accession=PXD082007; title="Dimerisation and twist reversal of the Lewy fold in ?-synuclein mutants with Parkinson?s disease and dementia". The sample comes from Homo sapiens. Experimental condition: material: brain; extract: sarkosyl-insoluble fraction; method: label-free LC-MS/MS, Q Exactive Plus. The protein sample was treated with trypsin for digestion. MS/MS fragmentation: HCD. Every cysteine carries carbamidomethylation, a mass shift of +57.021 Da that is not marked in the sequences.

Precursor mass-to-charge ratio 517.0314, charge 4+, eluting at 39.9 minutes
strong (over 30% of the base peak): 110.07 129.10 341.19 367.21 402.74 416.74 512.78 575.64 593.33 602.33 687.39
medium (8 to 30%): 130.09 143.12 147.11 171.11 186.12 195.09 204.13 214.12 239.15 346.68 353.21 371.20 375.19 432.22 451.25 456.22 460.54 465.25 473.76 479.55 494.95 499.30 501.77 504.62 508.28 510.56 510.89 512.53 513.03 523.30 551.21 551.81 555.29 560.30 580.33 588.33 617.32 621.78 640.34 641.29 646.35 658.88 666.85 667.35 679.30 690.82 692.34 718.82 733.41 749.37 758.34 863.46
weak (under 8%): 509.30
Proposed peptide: VRDKPHVNVGTIGHVDHGK
How sure: almost certain
Alternative assignments: none found
PTMs: none
Elemental formula: C89H145N31O26
Calculated mass: 2064.0977 Da
Precursor mass error: -0.6 ppm
Share of listed intensity explained: 75%
Backbone bonds with an ion: 15 of 18
Cleavage: one end was not made by the enzyme
What each peak is: 147.11 [y1], 204.13 [y2], 341.19 [y3], 456.22 [y4], 555.29 [y5], 692.34 [y6], 346.68 [y6++], 749.37 [y7], 375.19 [y7++], 560.30 [y11++], 617.32 [y12++], 666.85 [y13++], 371.20 [b3], 499.30 [b4], 733.41 [b6], 367.21 [b6++], 416.74 [b7++], 473.76 [b8++], 523.30 [b9++], 551.81 [b10++], 602.33 [b11++], 658.88 [b12++], 687.39 [b13++], 575.64 [b16+++], 640.34 [b18+++], 129.10 [y1-H2O], 130.09 [y1-NH3], 186.12 [y2-H2O], 239.15 [b2-NH3], 465.25 [b8-NH3++], 593.33 [b11-H2O++], 512.53 [prec-H2O++++], 512.78 [prec-NH3++++], 143.12 [internal IG-CO], 171.11 [internal IG], 195.09 [internal GH], 214.12 [internal VN], 110.07 [imm H], 513.03 [prec-NH3++++ iso1]